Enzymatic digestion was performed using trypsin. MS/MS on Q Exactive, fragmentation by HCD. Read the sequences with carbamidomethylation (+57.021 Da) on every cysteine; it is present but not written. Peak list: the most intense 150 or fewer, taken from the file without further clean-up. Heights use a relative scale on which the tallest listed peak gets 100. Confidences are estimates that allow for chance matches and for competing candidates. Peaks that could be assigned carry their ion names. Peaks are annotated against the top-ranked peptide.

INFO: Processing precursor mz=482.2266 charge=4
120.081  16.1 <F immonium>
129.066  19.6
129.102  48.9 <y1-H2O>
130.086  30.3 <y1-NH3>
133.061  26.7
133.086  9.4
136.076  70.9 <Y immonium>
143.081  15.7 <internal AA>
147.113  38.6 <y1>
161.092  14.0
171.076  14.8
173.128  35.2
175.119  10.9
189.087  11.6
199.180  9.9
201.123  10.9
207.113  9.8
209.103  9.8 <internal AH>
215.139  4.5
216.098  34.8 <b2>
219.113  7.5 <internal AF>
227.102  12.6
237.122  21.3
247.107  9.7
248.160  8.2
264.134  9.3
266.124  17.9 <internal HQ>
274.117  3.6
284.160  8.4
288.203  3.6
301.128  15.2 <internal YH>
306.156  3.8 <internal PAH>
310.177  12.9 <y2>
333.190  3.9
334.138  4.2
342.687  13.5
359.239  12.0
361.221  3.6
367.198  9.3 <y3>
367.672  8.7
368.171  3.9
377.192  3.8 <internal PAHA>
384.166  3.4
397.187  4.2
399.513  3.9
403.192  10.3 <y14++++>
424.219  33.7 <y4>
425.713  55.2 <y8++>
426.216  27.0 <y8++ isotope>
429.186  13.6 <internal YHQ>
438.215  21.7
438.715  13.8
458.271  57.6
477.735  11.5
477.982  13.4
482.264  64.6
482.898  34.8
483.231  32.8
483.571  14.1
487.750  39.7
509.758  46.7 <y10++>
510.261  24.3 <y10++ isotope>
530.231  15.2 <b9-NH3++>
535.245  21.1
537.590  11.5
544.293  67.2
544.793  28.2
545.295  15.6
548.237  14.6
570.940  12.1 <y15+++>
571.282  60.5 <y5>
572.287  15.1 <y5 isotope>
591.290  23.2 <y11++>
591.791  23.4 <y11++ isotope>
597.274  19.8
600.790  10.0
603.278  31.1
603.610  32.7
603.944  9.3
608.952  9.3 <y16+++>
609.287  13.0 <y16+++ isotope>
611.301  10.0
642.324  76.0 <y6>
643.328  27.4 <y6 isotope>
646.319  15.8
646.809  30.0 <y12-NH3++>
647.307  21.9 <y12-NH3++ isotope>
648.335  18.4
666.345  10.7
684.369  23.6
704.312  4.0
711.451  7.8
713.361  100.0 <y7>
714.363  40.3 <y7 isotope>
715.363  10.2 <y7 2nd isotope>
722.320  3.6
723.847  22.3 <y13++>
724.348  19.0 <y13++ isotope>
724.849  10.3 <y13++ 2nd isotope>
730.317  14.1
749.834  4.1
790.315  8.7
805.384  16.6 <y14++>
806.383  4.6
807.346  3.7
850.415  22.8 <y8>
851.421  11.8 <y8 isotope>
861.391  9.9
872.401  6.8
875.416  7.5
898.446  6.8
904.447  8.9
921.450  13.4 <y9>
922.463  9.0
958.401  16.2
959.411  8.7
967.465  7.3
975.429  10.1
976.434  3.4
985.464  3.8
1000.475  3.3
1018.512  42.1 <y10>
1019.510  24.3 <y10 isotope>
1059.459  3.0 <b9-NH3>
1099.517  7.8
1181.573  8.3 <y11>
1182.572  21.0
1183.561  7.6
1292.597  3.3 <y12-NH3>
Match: TNTYHQYPAHAAFGGYK
Confidence in the match: 0.99
Modifications: none
Elemental formula: C89H120N24O25
Calculated mass: 1924.8856 Da
Precursor error: -4.3 ppm
Backbone bonds with an ion: 15 of 16
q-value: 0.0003
Termini: one end was not made by the enzyme